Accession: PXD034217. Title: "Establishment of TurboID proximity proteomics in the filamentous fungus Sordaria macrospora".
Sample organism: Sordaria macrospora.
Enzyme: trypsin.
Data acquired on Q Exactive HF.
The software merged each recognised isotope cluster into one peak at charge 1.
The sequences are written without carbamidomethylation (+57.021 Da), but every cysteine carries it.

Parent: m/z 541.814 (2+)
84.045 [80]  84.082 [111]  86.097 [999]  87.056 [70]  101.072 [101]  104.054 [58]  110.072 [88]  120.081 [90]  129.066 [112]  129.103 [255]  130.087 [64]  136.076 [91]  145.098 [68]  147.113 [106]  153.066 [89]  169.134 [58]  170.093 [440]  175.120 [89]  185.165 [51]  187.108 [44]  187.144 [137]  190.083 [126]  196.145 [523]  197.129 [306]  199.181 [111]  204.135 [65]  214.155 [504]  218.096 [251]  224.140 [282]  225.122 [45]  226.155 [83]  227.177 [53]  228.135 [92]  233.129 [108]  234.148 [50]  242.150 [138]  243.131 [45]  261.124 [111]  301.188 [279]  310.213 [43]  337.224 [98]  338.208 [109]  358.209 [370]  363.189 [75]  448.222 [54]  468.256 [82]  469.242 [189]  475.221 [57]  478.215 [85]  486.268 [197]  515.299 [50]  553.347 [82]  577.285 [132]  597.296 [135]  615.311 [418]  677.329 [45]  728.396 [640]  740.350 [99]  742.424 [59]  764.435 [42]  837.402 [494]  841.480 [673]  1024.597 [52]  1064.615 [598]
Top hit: no peptide assigned